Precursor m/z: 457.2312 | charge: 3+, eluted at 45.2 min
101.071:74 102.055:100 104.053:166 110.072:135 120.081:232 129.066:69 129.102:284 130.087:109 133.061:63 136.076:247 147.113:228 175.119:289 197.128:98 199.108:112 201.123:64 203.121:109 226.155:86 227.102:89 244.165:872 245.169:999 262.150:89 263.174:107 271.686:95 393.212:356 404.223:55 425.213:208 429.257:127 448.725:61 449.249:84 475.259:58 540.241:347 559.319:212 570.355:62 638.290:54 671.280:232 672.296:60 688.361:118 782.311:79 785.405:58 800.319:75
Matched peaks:
540.241  y4
175.119  y1
129.102  b2++
136.076  imm. Y
671.280  y5
425.213  y3
104.053  imm. M
102.055  imm. E
262.150  y2
782.311  y6-H2O
800.319  y6
570.355  b5
Peptide call: KKAEIEMDYSR (firm, 99%)
Modifications: none | Molecular formula: C58H96N16O20S | Monoisotopic mass: 1368.6708 Da | Mass error: +0.7 ppm | Intensity explained: 31% | Bonds covered: 7 of 10 | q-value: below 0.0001

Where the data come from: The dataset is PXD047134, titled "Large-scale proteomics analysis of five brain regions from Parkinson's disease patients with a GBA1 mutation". Sample origin: Homo sapiens. Tissue lysed in 5% SDS, S-Trap digestion with trypsin, nanoUPLC C18 (T3 HSS) 150 min gradient, Q Exactive HFX, data-dependent acquisition Top20. Experimental condition: material: brain tissue; clinical group: control. The proteins were cleaved with trypsin. Fragmentation was done with HCD.